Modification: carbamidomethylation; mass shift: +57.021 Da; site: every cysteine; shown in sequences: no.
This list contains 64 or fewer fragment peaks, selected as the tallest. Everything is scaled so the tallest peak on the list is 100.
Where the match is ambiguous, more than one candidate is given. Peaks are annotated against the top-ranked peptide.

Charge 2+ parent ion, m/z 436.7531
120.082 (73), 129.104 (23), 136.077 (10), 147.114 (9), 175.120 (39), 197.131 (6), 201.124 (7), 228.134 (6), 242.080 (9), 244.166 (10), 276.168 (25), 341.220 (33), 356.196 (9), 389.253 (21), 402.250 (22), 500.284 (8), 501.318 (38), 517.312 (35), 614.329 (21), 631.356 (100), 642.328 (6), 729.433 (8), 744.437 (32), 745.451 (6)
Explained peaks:
175.120 → y(1)
276.168 → y(2)
389.253 → y(3)
517.312 → y(4)
631.356 → y(5)
744.437 → y(6)
356.196 → b(4)
500.284 → y(4)-NH3
614.329 → y(5)-NH3
228.134 → internal LN
First choice: GALNQLTR
Reliability: confident
PTMs: none; Elemental formula: C36H65N13O12; Calculated mass: 871.4876 Da; Intensity explained: 53%; Bonds covered: 6 of 7; Stretches of unproven order: G1-A2

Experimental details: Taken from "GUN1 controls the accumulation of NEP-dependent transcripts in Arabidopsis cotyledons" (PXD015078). Source organism: Arabidopsis thaliana. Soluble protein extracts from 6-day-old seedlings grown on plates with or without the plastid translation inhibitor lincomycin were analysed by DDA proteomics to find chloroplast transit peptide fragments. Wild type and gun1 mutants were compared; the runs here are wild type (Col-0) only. Sample conditions: strain: Col-0; genotype: wild type; material: seedlings (cotyledons); treatment: none (no lincomycin); time: 6 days after sowing; extract: soluble protein fraction. The sample was digested using trypsin. The instrument was Q Exactive.